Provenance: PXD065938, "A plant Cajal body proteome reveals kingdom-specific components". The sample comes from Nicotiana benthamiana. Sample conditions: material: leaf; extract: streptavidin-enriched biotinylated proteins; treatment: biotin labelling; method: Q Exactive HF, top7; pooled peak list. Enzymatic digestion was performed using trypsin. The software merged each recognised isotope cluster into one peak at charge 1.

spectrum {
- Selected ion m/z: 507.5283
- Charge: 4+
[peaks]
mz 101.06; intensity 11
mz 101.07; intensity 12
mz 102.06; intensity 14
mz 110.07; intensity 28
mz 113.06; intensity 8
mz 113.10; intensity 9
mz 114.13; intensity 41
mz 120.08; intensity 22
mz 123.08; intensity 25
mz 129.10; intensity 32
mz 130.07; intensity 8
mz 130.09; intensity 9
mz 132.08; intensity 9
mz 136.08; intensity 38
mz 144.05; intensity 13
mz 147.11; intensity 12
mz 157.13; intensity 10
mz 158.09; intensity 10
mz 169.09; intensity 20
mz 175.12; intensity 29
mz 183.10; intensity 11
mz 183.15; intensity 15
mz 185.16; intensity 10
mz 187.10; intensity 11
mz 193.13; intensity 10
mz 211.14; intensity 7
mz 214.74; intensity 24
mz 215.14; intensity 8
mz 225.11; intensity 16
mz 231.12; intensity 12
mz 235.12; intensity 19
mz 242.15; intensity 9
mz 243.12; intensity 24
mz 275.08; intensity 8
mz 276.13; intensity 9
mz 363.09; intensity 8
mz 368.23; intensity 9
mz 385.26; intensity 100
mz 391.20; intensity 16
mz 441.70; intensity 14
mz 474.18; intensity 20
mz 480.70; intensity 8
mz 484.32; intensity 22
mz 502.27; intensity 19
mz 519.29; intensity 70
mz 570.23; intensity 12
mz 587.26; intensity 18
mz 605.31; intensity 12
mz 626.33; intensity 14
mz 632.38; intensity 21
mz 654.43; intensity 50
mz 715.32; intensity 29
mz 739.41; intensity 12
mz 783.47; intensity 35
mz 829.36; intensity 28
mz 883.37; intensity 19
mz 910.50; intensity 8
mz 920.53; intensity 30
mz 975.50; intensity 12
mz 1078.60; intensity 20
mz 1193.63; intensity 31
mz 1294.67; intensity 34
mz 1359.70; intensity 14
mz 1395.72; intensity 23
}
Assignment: KLNYLTTDGTHEGLVPLR
Match probability: 0.99
Monoisotopic mass: 2026.0847 Da; Matched intensity: 51%; Backbone bonds with an ion: 11 of 17; Measured neutral mass: 2026.084 Da; Cleavage: one end was not made by the enzyme
What each peak is: 102.06 (imm(E)) | 110.07 (imm(H)) | 136.08 (imm(Y)) | 158.09 (y1-17) | 175.12 (y1) | 183.15 (int. PL-28) | 193.13 (y3^2) | 211.14 (int. PL) | 215.14 (int. LT) | 368.23 (y3-17) | 385.26 (y3) | 391.20 (int. LNY) | 484.32 (y4) | 502.27 (b4-17) | 519.29 (b4) | 632.38 (b5) | 654.43 (y6) | 783.47 (y7) | 920.53 (y8) | 1078.60 (y10) | 1193.63 (y11) | 1294.67 (y12) | 1395.72 (y13)